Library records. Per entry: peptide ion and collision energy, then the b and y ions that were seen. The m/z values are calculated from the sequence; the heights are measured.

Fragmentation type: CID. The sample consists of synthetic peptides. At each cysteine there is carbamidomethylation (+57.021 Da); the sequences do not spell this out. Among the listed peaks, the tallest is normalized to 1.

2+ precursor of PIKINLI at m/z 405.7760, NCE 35
(132.1019, 0.11) (y1) / (211.1441, 0.29) (b2) / (245.1860, 0.11) (y2) / (283.6867, 0.02) (b5++) / (300.7076, 0.07) (y5++) / (339.2391, 0.13) (b3) / (340.2287, 0.56) (b6++) / (452.3231, 0.11) (b4) / (566.3661, 0.11) (b5) / (600.4079, 1.00) (y5) /
(679.4501, 0.42) (b6) / (713.4920, 0.24) (y6)

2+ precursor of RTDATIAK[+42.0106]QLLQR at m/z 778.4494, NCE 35
(258.1561, 0.02) (b2) / (303.1775, 0.01) (y2) / (373.1830, 0.39) (b3) / (416.2616, 0.03) (y3) / (444.2201, 0.03) (b4) / (450.2509, 0.02) (b8++) / (514.2802, 0.01) (b9++) / (529.3456, 0.04) (y4) / (545.2678, 0.03) (b5) / (570.8222, 0.04) (b10++) /
(657.4042, 0.05) (y5) / (658.3519, 0.09) (b6) / (729.3890, 0.11) (b7) / (827.5098, 0.06) (y6) / (898.5469, 0.13) (y7) / (899.4945, 0.12) (b8) / (1011.6309, 0.08) (y8) / (1027.5531, 0.14) (b9) / (1112.6786, 0.14) (y9) / (1140.6372, 0.14) (b10) /
(1183.7157, 1.00) (y10) / (1253.7212, 0.13) (b11) / (1298.7427, 0.10) (y11) / (1381.7798, 0.21) (b12) / (1399.7904, 0.15) (y12)

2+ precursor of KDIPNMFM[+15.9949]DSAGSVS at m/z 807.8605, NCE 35
(349.1718, 0.01) (y4) / (357.2133, 0.14) (b3) / (420.2089, 0.02) (y5) / (454.2660, 0.02) (b4) / (507.2409, 0.01) (y6) / (568.3090, 0.04) (b5) / (598.2598, 0.05) (b10++) / (622.2679, 0.04) (y7) / (633.7783, 0.01) (b11++) / (662.2890, 0.06) (b12++) /
(699.3494, 0.21) (b6) / (705.8051, 0.26) (b13++) / (755.3392, 1.00) (b14++) / (769.3033, 0.08) (y8) / (846.4178, 0.09) (b7) / (916.3717, 0.13) (y9) / (993.4532, 0.07) (b8) / (1047.4121, 0.04) (y10) / (1108.4802, 0.05) (b9) / (1161.4551, 0.02) (y11) /
(1195.5122, 0.05) (b10) / (1258.5078, 0.21) (y12) / (1266.5493, 0.09) (b11) / (1323.5708, 0.05) (b12) / (1371.5919, 0.02) (y13) / (1410.6028, 0.03) (b13)